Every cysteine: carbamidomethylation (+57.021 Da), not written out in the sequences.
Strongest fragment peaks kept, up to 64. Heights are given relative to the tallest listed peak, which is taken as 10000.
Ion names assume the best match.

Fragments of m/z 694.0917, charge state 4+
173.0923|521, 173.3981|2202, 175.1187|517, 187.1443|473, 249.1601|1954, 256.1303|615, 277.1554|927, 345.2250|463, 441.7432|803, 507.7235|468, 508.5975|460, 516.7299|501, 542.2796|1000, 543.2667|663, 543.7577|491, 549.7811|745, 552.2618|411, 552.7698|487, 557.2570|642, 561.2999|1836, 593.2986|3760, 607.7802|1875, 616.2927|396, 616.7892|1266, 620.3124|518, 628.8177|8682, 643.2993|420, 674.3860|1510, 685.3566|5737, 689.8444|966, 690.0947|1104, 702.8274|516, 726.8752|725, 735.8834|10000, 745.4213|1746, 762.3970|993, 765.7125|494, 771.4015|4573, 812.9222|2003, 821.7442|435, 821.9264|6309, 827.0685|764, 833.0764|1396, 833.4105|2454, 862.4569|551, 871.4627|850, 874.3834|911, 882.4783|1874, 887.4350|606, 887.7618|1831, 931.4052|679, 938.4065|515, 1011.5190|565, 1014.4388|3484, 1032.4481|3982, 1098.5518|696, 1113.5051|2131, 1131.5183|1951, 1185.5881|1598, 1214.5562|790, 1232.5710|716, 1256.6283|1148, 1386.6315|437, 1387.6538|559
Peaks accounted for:
mz,ion
175.1187,y1 +R
345.2250,y3 +AV
561.2999,y5 +SE
674.3860,y6 +I
745.4213,y7 +A
882.4783,y8 +H
441.7432,y8++
1011.5190,y9 +E
1098.5518,y10 +S
549.7811,y10++
1185.5881,y11 +S
593.2986,y11++
1256.6283,y12 +A
628.8177,y12++
685.3566,y13++ +L
735.8834,y14++ +T
771.4015,y15++ +A
821.9264,y16++ +T
871.4627,y17++ +V
765.7125,y22+++
833.0764,y24+++ +MA
887.4350,y25+++ +Y
277.1554,b2 +LY
616.2927,b5 +MAH
874.3834,b7 +Q[+0.9840]E
931.4052,b8 +G
1032.4481,b9 +T
516.7299,b9++
1131.5183,b10 +V
1232.5710,b11 +T
616.7892,b11++
702.8274,b13++ +AT
726.8752,y14-H2O++
762.3970,y15-H2O++
812.9222,y16-H2O++
862.4569,y17-H2O++
1014.4388,b9-H2O
507.7235,b9-H2O++
1113.5051,b10-H2O
557.2570,b10-H2O++
1214.5562,b11-H2O
607.7802,b11-H2O++
643.2993,b12-H2O++
1386.6315,b13-H2O
249.1601,a2
689.8444,precursor-NH3++++
173.0923,int. TA
690.0947,precursor-NH3++++ isotope
833.4105,y24+++ isotope
887.7618,y25+++ isotope
ID: LYMAHQ[+0.9840]EGTVTATLASSEHAISEAVR, probability 95%
Formula: C118H189N33O42S; Calculated monoisotopic mass: 2772.3389 Da; Mass error: -0.4 ppm; Cleavages seen: 21 of 25; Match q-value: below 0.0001; Protein: Alanine dehydrogenase 1 (ald, A0A0D8FYF4); Position in protein: 201-226; Protein's organism: Ferrimicrobium acidiphilum; Measured neutral mass: 2772.338 Da

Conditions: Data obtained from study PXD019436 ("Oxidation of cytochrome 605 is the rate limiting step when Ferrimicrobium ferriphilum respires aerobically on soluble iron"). The sample comes from Ferrimicrobium acidiphilum DSM 19497. Experimental condition: run type: fraction series; strain: DSM 19497; material: cells; fraction: basic reverse phase fraction 10. Peptides were produced with trypsin as the protease. MS/MS on Orbitrap Fusion, fragmentation by HCD.